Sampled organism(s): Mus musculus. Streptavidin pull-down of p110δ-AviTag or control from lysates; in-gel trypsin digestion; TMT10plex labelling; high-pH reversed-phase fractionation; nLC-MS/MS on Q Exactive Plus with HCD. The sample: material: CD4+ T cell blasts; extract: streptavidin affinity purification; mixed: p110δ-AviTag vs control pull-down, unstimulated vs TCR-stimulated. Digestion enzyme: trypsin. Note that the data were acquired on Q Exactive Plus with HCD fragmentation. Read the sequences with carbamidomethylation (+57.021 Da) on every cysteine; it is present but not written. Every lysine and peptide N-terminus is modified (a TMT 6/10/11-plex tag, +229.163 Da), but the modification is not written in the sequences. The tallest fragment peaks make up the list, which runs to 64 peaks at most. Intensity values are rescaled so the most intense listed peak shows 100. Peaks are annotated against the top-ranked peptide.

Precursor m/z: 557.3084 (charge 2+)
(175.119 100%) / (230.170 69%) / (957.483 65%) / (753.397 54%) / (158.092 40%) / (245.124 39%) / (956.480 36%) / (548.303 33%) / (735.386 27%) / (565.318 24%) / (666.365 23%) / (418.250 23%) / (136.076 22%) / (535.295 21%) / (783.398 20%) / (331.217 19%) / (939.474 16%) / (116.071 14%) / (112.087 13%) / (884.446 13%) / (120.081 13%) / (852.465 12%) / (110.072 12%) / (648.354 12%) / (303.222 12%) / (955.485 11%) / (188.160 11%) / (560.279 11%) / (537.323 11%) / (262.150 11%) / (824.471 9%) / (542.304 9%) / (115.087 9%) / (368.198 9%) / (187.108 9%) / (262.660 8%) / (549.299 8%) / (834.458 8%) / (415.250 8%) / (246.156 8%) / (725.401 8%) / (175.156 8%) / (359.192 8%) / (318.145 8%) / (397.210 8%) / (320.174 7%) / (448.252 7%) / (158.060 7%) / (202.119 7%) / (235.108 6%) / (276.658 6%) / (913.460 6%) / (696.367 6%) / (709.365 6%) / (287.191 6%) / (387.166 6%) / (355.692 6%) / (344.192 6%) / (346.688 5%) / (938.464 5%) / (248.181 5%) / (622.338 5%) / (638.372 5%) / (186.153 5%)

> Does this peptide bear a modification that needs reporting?
None.

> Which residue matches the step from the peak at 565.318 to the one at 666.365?
The match is threonine (T): gap 101.047, residue mass 101.048.

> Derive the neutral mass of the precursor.
With 1.00728 as the proton mass, (m/z − 1.00728) × 2 = 1112.602 Da.

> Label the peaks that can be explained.
175.12: y1 +R
262.15: y2 +S
448.25: y4 +SV
549.30: y5 +T
696.37: y6 +F
783.40: y7 +S
331.22: b1 +T
418.25: b2 +S
565.32: b3 +F
666.37: b4 +T
753.40: b5 +S
852.47: b6 +V
158.09: y1-NH3
245.12: y2-NH3
344.19: y3-NH3
648.35: b4-H2O
735.39: b5-H2O
834.46: b6-H2O
303.22: a1
537.32: a3
638.37: a4
725.40: a5
824.47: a6
548.30: parent-H2O 2+
187.11: internal SV
235.11: internal SF
112.09: imm(R-NH3)
120.08: imm(F)
230.17: intact tag

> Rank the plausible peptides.
- TSFTSVSR (confidence 99%)

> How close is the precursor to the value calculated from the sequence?
The m/z calculates to 557.3087, so the error is -0.6 ppm.